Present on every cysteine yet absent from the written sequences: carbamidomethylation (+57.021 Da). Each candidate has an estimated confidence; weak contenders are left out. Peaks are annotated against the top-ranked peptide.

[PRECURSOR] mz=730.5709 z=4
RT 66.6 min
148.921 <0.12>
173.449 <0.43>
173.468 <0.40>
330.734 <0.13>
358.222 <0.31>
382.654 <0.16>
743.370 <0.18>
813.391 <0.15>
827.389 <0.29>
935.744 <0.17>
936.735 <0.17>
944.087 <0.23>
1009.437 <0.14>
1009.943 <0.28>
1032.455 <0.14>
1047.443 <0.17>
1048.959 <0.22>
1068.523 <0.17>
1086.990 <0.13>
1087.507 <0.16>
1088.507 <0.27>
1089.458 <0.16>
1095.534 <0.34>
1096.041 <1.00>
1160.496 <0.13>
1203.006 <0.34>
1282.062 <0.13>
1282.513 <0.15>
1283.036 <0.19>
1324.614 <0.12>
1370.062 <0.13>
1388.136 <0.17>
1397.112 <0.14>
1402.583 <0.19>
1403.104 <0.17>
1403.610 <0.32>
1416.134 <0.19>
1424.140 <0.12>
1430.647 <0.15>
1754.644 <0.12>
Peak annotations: 358.222 [z3], 743.370 [z6], 1032.455 [z8], 1160.496 [z9], 1047.443 [z16(2+)], 1402.583 [z22(2+)], 827.389 [c7], 1009.437 [c16(2+)], 1089.458 [c17(2+)], 1009.943 [c16(2+) 13C]
Rank 1: VLCQDGHRCPNVCFQECQPCQVK
Reliability: fairly confident, 90%
Molecular formula: C118H187N39O38S5; Monoisotopic mass: 2918.2503 Da; Precursor mass error: +1.4 ppm; From protein: NFX1-type zinc finger-containing protein 1 (Znfx1, Q8R151); Protein positions: 1318-1340; Organism: Mus musculus; Measured neutral mass: 2918.254 Da

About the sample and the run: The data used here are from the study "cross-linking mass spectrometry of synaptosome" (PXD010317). Species sampled: Mus musculus. Sample conditions: run type: fraction series; strain: C57BL/6; material: cerebellum; extract: synaptosome fraction; treatment: DSSO cross-linking; fraction: SCX fraction 19. For digestion, trypsin was used. Instrument: LTQ Orbitrap Elite (fragmentation by ETD).